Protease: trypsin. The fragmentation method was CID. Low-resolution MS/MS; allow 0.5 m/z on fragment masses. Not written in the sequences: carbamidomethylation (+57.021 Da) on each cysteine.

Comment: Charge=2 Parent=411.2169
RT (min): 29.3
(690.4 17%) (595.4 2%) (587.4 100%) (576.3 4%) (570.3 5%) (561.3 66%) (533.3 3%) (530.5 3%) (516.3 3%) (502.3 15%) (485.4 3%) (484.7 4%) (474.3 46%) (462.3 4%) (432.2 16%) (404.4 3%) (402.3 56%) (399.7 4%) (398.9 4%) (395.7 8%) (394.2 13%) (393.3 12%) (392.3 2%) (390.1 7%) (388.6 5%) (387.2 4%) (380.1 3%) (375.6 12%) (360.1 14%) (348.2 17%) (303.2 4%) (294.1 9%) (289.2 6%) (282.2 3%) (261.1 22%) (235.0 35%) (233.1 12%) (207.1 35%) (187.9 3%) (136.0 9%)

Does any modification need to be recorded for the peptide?
No, none.

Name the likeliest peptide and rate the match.
AYLNANR, confident

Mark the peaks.
y5 587.4
precursor-18^2 402.3
y4 474.3
a2 207.1
b2 235.0
b3 348.2
y3 360.1
y6^2 375.6
imm(Y) 136.0
y5^2 294.1
y2 289.2
y5-17 570.3
b4 462.3
b5 533.3
b5-17 516.3

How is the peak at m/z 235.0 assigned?
m/z 235.0 corresponds to b2, i.e. the first 2 residues (AY), charge 1+.